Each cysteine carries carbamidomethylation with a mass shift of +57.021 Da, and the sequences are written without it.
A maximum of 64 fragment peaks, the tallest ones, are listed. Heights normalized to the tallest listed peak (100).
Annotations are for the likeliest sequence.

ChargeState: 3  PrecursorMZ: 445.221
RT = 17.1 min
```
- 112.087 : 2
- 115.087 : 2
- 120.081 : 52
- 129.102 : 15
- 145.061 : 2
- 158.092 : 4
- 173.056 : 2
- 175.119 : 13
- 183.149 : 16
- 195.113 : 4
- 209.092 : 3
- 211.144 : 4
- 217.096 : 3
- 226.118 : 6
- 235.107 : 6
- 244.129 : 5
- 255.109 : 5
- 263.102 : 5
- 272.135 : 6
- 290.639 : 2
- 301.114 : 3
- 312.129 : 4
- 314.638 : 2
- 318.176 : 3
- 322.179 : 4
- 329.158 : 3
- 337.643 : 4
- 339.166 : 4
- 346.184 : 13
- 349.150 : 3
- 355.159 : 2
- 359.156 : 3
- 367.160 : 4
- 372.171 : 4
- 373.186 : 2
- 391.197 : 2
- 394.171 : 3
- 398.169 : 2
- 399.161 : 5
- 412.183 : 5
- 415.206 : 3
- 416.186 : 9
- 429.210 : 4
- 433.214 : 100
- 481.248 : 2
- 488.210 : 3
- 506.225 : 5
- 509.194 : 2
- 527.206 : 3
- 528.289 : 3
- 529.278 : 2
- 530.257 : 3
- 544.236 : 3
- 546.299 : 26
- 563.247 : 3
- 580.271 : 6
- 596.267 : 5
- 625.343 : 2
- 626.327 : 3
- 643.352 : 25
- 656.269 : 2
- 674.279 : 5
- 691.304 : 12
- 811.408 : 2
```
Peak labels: 112.087 imm. R-NH3, 120.081 imm. F, 145.061 internal-SG, 158.092 y1-NH3, 173.056 internal-DG, 175.119 y1, 183.149 internal-PL-CO, 211.144 internal-PL, 226.118 internal-QP, 235.107 a2, 244.129 internal-DK, 263.102 b2, 272.135 y2-NH3, 301.114 internal-DGQ, 322.179 y6++, 329.158 y3-NH3, 337.643 b6-NH3++, 346.184 y3, 359.156 internal-DKD, 373.186 b3-H2O, 391.197 b3, 398.169 internal-DGQP, 415.206 y4-H2O, 416.186 y4-NH3, 429.210 internal-KDGQ, 433.214 y4, 488.210 b4-H2O, 506.225 b4, 528.289 y5-H2O, 529.278 y5-NH3, 546.299 y5, 563.247 b5, 580.271 b11++, 625.343 y6-H2O, 626.327 y6-NH3, 643.352 y6, 674.279 b6-NH3, 691.304 b6, 811.408 y8-NH3
Ranking:
1. FDKDGQPLSGNR: secure, 99%
Molecular formula: C56H88N18O20; Calculated mass: 1332.6422 Da; Matched intensity: 80%; Precursor neutral mass: 1332.641 Da

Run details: Fragmentation was carried out by HCD. Origin: chemical peptide synthesis.